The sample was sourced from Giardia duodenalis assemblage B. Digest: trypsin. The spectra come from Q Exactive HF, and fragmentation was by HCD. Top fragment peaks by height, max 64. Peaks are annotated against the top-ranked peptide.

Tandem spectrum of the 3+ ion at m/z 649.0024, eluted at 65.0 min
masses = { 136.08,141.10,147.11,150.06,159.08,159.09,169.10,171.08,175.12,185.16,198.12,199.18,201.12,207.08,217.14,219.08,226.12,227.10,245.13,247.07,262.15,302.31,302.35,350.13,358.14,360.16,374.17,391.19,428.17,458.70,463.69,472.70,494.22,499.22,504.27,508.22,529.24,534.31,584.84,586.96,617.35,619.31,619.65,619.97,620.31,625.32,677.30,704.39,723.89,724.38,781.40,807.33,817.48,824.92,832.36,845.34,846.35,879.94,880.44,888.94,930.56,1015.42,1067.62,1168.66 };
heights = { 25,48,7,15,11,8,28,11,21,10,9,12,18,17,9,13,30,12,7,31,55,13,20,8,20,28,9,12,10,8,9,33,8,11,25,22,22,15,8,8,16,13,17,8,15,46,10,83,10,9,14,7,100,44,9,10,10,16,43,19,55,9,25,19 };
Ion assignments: 175.12: y1 +R, 262.15: y2 +S, 391.19: y3 +E, 504.27: y4 +L, 617.35: y5 +L, 704.39: y6 +S, 817.48: y7 +L, 930.56: y8 +L, 1067.62: y9 +H, 534.31: y9²⁺, 1168.66: y10 +T, 584.84: y10²⁺, 723.89: y12²⁺ +FM, 781.40: y13²⁺ +D, 824.92: y14²⁺ +S, 888.94: y15²⁺ +Q, 625.32: y16³⁺ +P, 169.10: b2 +AP, 499.22: b5 +QSD, 1015.42: b9, 508.22: b9²⁺, 245.13: y2-NH3, 374.17: y3-NH3, 879.94: y15-H2O²⁺, 880.44: y15-NH3²⁺, 141.10: a2, 198.12: PQ-CO internal, 201.12: LS internal, 226.12: PQ internal, 428.17: PQSD internal
Likeliest peptide: APQSDFMTHLLSLLESR - secure, 99%
Calculated monoisotopic mass: 1943.9775 Da; Explained intensity: 64%; Backbone bonds with an ion: 15 of 16; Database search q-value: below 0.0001; Observed mass: 1943.985 Da; Order not fixed by the main ion series: F6-M7